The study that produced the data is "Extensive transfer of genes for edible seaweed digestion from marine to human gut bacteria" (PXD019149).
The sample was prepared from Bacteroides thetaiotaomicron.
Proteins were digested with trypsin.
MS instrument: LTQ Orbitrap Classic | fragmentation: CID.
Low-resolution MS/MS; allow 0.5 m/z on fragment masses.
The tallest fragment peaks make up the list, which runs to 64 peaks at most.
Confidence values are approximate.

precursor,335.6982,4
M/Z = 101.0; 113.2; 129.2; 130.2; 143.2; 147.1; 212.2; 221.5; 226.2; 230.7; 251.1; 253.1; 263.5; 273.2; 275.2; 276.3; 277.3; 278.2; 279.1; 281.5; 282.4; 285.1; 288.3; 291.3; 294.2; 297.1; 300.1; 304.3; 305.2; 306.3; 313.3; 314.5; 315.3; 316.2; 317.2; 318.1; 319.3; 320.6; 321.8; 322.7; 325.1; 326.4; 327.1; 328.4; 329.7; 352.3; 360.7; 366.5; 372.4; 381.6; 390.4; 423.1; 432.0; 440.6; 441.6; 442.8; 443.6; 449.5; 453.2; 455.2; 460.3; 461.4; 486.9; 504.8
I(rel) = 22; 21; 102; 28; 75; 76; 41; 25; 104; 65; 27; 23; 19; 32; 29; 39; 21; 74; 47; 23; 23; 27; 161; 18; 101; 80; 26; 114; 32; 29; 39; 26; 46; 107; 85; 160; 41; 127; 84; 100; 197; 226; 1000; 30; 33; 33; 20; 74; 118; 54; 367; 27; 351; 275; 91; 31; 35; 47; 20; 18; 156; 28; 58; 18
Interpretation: KPAASKPVTQGQK
Match probability: 98%
Runners-up: nothing close
Mods: none; Elemental formula: C58H102N18O18; Monoisotopic mass: 1338.7619 Da; Share of listed intensity explained: 27%; From protein: Translation initiation factor IF-3 (infC, A0A0P0FBF2); Position in protein: 179-191; Organism: Bacteroides thetaiotaomicron; Neutral mass: 1338.764 Da; Residues the ladder does not order: K1-P2, S5-V8, Q10-G11
Peak identities:
129.2: y1-H2O
147.1: y1
226.2: b2
275.2: y2
325.1: y9+++
372.4: y11+++
390.4: b8++
432.0: b9-H2O++
460.3: y4
461.4: y4 iso1